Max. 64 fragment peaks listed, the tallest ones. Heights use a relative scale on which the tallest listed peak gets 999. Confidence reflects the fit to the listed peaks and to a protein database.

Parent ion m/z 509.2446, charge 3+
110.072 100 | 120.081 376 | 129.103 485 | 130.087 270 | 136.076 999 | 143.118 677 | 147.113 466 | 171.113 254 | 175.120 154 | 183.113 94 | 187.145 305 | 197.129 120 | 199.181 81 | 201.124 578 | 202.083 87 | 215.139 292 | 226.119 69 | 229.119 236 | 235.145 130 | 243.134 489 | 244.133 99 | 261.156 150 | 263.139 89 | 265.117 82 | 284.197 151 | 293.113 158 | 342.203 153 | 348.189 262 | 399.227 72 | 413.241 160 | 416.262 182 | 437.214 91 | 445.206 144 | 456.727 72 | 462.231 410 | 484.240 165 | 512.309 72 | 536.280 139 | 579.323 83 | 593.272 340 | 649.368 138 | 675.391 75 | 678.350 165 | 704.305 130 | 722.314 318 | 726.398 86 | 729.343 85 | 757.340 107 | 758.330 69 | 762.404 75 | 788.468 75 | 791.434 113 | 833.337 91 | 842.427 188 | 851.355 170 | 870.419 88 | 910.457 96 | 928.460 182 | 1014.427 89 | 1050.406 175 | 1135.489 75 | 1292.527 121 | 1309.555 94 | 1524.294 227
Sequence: GLLEVYEEMNSNK [99%]
Mods: none
Elemental formula: C65H104N16O24S
Theoretical neutral mass: 1524.7130 Da
Cleavages seen: 11 of 12
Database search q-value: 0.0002
Source protein: BTB domain-containing protein (SMACR_07310, A0A8S8ZHR1)
Taxon: Sordaria macrospora
Neutral mass: 1524.712 Da
Residues the ladder does not order: G1-L2
Annotated peaks: 129.10: y1-H2O | 130.09: y1-NH3 | 136.08: immonium Y | 143.12: a2 | 147.11: y1 | 171.11: b2 | 201.12: internal-EV-CO | 202.08: internal-NS | 215.14: internal-LE-CO | 229.12: internal-EV | 235.15: internal-VY-CO | 243.13: internal-LE | 261.16: y2 | 263.14: internal-VY | 265.12: internal-YE-CO | 284.20: b3 | 293.11: internal-YE | 342.20: internal-LEV | 348.19: y3 | 413.24: b4 | 445.21: y4-NH3 | 462.23: y4 | 512.31: b5 | 593.27: y5 | 704.31: y6-H2O | 722.31: y6 | 851.36: y7 | 1014.43: y8

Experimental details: The sample was taken from Sordaria macrospora. Recorded for this sample: material: mycelium; medium: Sordaria Westergaard's medium with 50 nM biotin and 40 mg/L arginine; time: 4 days growth; treatment: biotin boost 10 µM, 30 min; extract: biotin affinity purification (Strep-Tactin). The protein sample was treated with trypsin for digestion. Acquisition was done on Q Exactive HF. Peaks come from MaxQuant's processed lists, in which most multiply charged fragments are given as 1+.